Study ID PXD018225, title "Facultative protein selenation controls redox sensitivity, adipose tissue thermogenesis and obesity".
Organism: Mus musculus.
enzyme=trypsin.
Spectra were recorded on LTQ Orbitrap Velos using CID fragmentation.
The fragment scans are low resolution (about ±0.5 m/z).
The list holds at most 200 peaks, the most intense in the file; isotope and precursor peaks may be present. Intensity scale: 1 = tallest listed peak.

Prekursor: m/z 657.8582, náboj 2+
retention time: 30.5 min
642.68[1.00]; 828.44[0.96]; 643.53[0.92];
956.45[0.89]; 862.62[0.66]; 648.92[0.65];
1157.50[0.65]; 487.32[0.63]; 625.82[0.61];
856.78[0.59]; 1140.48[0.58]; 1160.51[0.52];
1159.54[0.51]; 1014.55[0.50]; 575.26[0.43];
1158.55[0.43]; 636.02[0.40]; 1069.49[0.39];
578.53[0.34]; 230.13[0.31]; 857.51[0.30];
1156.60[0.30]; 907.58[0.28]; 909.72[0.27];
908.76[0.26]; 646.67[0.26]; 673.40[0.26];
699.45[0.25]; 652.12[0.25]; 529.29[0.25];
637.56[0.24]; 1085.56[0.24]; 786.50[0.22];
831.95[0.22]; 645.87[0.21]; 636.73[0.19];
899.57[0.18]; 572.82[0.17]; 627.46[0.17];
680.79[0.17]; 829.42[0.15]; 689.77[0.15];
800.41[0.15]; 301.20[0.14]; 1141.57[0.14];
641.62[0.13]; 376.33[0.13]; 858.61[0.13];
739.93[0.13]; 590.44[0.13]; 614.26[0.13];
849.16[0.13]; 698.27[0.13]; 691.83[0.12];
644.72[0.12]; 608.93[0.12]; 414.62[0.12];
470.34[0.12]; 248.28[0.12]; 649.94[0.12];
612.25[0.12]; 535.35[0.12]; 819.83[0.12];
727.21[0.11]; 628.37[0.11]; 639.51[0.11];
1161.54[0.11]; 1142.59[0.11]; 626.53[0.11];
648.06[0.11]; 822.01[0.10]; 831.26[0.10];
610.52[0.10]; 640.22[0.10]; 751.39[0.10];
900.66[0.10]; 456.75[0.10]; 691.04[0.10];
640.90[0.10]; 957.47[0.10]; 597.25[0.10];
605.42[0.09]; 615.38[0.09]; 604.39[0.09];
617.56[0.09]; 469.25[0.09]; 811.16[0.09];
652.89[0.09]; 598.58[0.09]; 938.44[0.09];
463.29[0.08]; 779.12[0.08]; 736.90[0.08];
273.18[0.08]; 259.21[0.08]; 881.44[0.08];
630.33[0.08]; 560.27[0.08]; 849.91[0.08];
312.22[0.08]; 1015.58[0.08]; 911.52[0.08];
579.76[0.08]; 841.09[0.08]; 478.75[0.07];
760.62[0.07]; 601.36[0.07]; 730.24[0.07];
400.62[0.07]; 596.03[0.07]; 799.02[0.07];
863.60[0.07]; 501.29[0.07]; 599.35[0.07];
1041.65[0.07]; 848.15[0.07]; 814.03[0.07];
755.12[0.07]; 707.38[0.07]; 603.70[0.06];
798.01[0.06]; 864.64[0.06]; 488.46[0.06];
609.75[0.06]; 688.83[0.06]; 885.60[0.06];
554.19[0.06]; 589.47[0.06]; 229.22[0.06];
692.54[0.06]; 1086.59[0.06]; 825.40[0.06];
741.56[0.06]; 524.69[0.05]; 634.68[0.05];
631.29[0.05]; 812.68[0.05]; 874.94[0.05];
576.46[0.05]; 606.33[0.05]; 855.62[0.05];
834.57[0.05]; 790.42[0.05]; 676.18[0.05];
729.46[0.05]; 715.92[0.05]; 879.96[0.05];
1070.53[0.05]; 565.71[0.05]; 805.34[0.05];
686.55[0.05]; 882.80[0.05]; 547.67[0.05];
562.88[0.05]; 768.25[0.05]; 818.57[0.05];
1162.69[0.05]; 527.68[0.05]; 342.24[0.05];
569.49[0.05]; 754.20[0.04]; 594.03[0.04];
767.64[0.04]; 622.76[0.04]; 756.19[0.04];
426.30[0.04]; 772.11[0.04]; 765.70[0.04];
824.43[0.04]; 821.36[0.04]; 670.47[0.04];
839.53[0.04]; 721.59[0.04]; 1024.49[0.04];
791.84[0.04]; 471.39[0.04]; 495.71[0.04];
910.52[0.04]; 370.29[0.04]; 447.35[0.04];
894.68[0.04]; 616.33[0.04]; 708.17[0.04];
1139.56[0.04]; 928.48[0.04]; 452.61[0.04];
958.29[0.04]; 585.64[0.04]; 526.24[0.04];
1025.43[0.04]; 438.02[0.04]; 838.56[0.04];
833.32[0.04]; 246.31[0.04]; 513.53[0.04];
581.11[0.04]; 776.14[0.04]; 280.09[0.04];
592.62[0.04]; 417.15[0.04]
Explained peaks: a1 (273.18); b1 (301.20); y3-NH3 (342.24); y4-NH3 (470.34); y4-NH3 13C (471.39); y4 (487.32); y4 13C (488.46); a2 (501.29); b2 (529.29); parent-H2O++ (648.92); y6 (673.40); b4 (699.45); y7 (786.50); b5 (828.44); b5 13C (829.42); b6-H2O (938.44); b6 (956.45); b6 13C (957.47); y8 (1014.55); y8 13C (1015.58); b7 (1069.49); b7 13C (1070.53); b8 (1140.48); b8 13C (1141.57)
Hits:
  (tmt)-AC(nem)LGEQLAR: secure
Modifications: a TMT 6/10/11-plex tag on the N-terminus and N-ethylmaleimide on C2; Calculated mass: 1313.6965 Da; Precursor mass error: +4.1 ppm; Matched intensity: 24%; Bond coverage: 8 of 8; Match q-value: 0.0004; Precursor neutral mass: 1313.702 Da; Residues the ladder does not order: none